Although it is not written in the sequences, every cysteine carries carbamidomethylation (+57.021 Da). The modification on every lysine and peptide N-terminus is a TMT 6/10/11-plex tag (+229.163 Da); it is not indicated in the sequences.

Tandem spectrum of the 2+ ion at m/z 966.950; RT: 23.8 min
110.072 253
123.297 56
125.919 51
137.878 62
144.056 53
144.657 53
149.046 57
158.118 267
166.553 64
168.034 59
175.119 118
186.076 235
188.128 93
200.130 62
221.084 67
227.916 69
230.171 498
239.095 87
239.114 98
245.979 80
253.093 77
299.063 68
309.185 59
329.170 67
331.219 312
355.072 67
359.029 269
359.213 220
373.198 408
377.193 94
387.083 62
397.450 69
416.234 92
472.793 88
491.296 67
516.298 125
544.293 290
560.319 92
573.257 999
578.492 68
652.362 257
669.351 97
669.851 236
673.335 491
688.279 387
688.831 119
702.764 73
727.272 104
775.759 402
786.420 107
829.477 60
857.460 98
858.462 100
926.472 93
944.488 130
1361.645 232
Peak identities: 175.119 (y1), 573.257 (y4), 688.279 (y5), 359.213 (b1), 416.234 (b2), 544.293 (b3), 673.335 (b4), 786.420 (b5), 857.460 (b6), 944.488 (b7), 926.472 (b7-18), 331.219 (a1), 516.298 (a3), 239.114 (internal-HT), 253.093 (internal-DH), 110.072 (H immonium), 230.171 (whole tag), 858.462 (b6 13C)
Best match: EGQELASVSDDHTCR, confident, 99%
Chemical formula: C74[13C]4H126N23[15N]O31S | From protein: Nucleoporin Nup37 (Nup37, Q9CWU9) | Protein positions: 136-150 | Protein's organism: Mus musculus | Precursor neutral mass: 1931.885 Da | Order not fixed by the main ion series: V8-D10, H12-C14

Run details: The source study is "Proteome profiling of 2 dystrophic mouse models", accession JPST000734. Taxon: Mus musculus. Sample conditions: strain: C57BL/6 background; material: tibialis anterior muscle; health: mixed: healthy and Duchenne muscular dystrophy models; multiplexed genotypes: wild type, mdx, mdx52 (3 mice each); fraction: IEF fraction 26. Protein digestion was performed with trypsin. Spectra were recorded on Q Exactive using HCD fragmentation.